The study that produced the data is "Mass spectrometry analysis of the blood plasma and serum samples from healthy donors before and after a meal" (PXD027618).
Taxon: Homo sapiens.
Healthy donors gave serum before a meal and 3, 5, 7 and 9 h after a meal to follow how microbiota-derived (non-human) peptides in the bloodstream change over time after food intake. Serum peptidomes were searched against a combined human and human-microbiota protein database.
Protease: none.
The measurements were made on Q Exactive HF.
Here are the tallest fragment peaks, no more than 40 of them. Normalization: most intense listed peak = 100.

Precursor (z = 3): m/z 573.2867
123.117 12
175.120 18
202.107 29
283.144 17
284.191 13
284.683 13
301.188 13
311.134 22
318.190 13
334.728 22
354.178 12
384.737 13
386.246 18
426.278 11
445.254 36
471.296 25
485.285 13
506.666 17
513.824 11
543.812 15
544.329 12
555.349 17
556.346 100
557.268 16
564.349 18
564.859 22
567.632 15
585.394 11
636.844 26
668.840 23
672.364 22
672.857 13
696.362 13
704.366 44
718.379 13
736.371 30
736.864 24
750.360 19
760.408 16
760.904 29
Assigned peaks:
311.134 b4
636.844 y12-64(2+)
668.840 y12(2+)
672.364 y13-64(2+)
704.366 y13(2+)
750.360 b15(2+)
First choice: [Gln->pyro-Glu]-QAGAAGSRM[Oxidation]NFRPGVLS
Reliability: 80%
Alternatives: [Gln->pyro-Glu]-QAGAAGSRMNFRP[Oxidation]GVLS (prob. 10%)
These differ only in where the modification sits.
From protein: Inter-alpha-trypsin inhibitor heavy chain H4 (ITIH4, Q14624); Taxon: Homo sapiens